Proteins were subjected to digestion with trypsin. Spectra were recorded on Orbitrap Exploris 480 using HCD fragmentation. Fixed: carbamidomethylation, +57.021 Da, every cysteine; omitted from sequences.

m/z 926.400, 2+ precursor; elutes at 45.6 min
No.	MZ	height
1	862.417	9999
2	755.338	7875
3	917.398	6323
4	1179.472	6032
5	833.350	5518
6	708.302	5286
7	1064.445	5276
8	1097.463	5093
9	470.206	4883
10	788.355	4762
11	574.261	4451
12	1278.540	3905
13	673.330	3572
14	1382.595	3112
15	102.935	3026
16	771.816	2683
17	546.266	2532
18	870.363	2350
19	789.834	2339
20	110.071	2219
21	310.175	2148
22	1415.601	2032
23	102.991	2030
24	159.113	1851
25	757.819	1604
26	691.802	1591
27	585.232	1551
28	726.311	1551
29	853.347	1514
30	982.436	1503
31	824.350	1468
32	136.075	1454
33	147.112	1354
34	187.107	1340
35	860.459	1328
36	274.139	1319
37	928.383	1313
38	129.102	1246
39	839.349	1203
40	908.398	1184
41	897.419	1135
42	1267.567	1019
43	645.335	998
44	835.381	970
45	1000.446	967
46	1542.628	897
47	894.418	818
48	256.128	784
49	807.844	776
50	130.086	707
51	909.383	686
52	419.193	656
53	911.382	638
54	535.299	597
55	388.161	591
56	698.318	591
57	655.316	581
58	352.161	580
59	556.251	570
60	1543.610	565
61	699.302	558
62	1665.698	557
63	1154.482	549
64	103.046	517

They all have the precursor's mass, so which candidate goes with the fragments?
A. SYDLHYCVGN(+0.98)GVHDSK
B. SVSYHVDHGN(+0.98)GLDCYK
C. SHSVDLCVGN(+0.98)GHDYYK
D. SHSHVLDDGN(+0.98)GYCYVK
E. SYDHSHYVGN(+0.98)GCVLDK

The answer is B.

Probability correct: 0.99
Peak labels: 147.112: y1; 310.175: y2; 470.206: y3; 585.232: y4; 698.318: y5; 755.338: y6; 870.363: y7; 1064.445: y9; 1179.472: y10; 1278.540: y11; 1415.601: y12; 708.302: y12²⁺; 789.834: y13²⁺; 1665.698: y14; 833.350: y14²⁺; 187.107: b2; 274.139: b3; 574.261: b5; 673.330: b6; 788.355: b7; 982.436: b9; 1097.463: b10; 1154.482: b11; 1267.567: b12; 1382.595: b13; 691.802: b13²⁺; 1542.628: b14; 771.816: b14²⁺; 853.347: b15²⁺; 129.102: y1-H2O; 130.086: y1-NH3; 909.383: y8-H2O; 699.302: y12-H2O²⁺; 824.350: y14-H2O²⁺; 256.128: b3-H2O; 419.193: b4-H2O; 556.251: b5-H2O; 655.316: b6-H2O; 159.113: a2; 546.266: a5; 645.335: a6; 917.398: prec-H2O²⁺; 352.161: internal-HVD; 388.161: internal-SYH; 110.071: Imm-H; 136.075: Imm-Y